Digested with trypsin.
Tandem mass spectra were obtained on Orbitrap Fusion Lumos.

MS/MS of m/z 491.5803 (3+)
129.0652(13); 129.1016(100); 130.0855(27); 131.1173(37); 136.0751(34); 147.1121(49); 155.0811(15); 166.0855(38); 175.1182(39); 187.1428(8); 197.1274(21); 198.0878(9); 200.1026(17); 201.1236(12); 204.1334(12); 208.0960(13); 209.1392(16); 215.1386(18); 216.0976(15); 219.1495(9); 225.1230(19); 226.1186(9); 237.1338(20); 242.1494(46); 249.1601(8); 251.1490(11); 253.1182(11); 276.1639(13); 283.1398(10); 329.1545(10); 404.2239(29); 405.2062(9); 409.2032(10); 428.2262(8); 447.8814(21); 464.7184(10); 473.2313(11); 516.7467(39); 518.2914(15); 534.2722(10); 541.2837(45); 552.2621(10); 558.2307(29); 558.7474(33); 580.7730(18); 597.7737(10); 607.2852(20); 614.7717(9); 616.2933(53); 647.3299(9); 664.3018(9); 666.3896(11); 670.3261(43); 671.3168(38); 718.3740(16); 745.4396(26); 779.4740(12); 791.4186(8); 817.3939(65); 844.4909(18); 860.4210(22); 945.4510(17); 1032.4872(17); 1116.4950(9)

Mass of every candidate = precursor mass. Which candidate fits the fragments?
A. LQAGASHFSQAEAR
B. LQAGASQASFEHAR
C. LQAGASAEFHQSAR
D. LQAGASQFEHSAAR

Chosen: D (LQAGASQFEHSAAR). b and y ion matches: 9 for A, 11 for B, 9 for C and 14 for D.

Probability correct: 0.99
Annotated peaks: y7 at 817.3939, y12++ at 616.2933, b2 at 242.1494, y5 at 541.2837, y6 at 670.3261, y9++ at 516.7467, y1 at 175.1182, y13-H2O++ at 671.3168, y4 at 404.2239, y12-H2O++ at 607.2852, b2-NH3 at 225.1230, y11++ at 580.7730, y9 at 1032.4872, y8 at 945.4510, int AGA at 200.1026, int GAS at 216.0976, y8++ at 473.2313, y8-NH3++ at 464.7184, y7++ at 409.2032, y10++ at 552.2621, int GAS-H2O at 198.0878